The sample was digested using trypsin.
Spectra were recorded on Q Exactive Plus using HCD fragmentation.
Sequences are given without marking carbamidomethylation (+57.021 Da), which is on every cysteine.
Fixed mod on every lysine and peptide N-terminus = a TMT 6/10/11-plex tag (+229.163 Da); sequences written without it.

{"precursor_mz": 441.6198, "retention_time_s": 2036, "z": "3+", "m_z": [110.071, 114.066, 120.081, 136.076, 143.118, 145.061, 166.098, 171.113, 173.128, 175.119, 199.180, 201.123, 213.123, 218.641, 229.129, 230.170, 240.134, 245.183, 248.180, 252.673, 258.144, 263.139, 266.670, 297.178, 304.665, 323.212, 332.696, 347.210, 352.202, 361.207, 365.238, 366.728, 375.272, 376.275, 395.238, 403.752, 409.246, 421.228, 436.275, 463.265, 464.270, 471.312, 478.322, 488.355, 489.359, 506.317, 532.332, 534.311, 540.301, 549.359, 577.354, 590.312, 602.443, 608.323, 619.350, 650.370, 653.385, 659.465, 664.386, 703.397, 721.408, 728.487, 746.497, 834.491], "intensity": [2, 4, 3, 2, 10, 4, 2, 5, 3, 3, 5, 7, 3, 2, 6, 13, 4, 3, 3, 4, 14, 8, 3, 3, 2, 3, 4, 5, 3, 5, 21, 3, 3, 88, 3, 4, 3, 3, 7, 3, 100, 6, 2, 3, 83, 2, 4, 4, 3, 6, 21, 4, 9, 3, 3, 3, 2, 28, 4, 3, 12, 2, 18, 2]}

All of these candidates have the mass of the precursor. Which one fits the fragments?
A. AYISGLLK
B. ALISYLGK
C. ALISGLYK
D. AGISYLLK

A, namely AYISGLLK. Series b and y, matched ions: 11 for A, 1 for B, 1 for C and 7 for D.

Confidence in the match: almost certain
Fragment ions: immonium Y (136.076) | internal GL-CO (143.118) | internal SG (145.061) | internal GL (171.113) | internal IS-CO (173.128) | internal IS (201.123) | intact tag (230.170) | internal ISG-H2O (240.134) | y2++ (245.183) | internal ISG (258.144) | y5-NH3++ (365.238) | y1 (376.275) | a2 (436.275) | b2 (464.270) | y2 (489.359) | a3 (549.359) | b3 (577.354) | y3 (602.443) | y4 (659.465) | b4 (664.386) | b5-H2O (703.397) | b5 (721.408) | y5-H2O (728.487) | y5 (746.497) | b6 (834.491)